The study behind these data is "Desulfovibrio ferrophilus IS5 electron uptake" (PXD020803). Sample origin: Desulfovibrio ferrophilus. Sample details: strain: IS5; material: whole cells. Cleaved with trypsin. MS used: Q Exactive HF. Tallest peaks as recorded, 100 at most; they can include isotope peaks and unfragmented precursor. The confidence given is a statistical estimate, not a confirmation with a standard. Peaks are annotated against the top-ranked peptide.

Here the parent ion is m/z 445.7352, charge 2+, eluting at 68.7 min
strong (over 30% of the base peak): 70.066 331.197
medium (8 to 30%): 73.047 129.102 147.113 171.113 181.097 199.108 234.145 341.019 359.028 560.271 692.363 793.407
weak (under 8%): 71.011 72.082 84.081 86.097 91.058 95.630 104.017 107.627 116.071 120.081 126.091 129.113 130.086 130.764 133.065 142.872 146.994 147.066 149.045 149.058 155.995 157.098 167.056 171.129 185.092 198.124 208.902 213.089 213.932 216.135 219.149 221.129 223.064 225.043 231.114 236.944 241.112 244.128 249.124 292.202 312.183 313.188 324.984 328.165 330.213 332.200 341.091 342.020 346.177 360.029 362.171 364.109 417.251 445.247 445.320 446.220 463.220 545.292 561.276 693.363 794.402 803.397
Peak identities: {"147.113": "y1 +K", "234.145": "y2 +S", "331.197": "y3 +P", "545.292": "y5 +VD", "692.363": "y6 +F", "793.407": "y7 +T", "199.108": "b2 +PT", "346.177": "b3 +F", "560.271": "b5 +VD", "129.102": "y1-H2O", "130.086": "y1-NH3", "216.135": "y2-H2O", "313.188": "y3-H2O", "181.097": "b2-H2O", "328.165": "b3-H2O", "171.113": "a2", "157.098": "int PS-CO", "185.092": "int PS", "221.129": "int TF-CO", "231.114": "int TF-H2O", "249.124": "int TF", "362.171": "int FVD", "463.220": "int TFVD", "70.066": "imm P", "72.082": "imm V", "84.081": "imm K-NH3", "120.081": "imm F", "332.200": "y3 isotope", "561.276": "b5 isotope", "693.363": "y6 isotope"}
Candidates:
* PTFVDPSK (high, 98%)
Modifications: none; Formula: C41H63N9O13; Monoisotopic mass: 889.4545 Da; Error: +1.5 ppm; Explained intensity: 74%; Protein: Dissimilatory adenylylsulfate reductase beta subunit (DFE_2055, A0A2Z6AZT1); Residues: 2-9; Species: Desulfovibrio ferrophilus; Order not fixed by the main ion series: V4-D5